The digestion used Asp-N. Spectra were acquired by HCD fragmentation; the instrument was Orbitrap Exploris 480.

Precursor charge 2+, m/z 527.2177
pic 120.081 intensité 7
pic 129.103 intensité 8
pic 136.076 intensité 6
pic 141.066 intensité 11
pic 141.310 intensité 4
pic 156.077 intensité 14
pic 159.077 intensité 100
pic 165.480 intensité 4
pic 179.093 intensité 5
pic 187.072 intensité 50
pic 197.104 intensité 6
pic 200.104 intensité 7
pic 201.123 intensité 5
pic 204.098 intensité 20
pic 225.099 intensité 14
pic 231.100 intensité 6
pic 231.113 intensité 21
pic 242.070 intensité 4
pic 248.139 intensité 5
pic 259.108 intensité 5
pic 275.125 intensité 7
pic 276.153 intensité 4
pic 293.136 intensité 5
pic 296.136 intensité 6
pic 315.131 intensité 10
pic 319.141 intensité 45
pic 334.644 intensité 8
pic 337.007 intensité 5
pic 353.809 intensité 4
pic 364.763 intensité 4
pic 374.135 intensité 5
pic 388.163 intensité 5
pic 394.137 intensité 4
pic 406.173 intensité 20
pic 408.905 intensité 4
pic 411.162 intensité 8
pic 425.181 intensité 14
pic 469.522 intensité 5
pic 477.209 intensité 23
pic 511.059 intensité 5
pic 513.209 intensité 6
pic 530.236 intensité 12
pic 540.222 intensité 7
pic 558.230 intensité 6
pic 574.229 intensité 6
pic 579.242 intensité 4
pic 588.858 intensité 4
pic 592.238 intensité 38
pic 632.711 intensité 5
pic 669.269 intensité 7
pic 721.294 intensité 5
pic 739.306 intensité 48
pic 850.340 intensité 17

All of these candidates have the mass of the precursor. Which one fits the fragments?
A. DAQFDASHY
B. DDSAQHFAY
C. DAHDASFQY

The answer is A.

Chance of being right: 0.99
Assigned peaks: y2 +HY 319.14, y3 +S 406.17, y4 +A 477.21, y5 +D 592.24, y6 +F 739.31, b2 +DA 187.07, b3 +Q 315.13, y3-H2O 388.16, y5-H2O 574.23, y6-H2O 721.29, y7-NH3 850.34, y7-H2O++ 425.18, a2 159.08, int(SH-CO) 197.10, int(AQ) 200.10, int(SH) 225.10, int(ASH) 296.14, int(DASH) 411.16, Imm-F 120.08, Imm-Y 136.08